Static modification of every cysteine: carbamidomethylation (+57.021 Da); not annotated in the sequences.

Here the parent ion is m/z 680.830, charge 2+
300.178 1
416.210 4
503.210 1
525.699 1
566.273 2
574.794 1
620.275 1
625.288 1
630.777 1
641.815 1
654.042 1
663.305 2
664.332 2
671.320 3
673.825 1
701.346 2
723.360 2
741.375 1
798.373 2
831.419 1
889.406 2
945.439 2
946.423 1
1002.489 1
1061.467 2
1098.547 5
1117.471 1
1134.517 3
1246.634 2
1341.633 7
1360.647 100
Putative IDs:
1. LNMIYHESPEK [0.60]
Annotated peaks: 889.41 -> y7, 1002.49 -> y8

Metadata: Sample species: Saccharomyces cerevisiae. Vacuoles were isolated from wild-type and vps35 deletion Saccharomyces cerevisiae grown to stationary phase and analysed by label-free proteomics. The aim was to identify retromer cargoes that accumulate in vacuoles when the retromer subunit Vps35 is missing. Sample details: strain: BY4741; material: isolated vacuoles; genotype: vps35 deletion; time: stationary phase. For digestion, trypsin was used. Run on timsTOF Pro.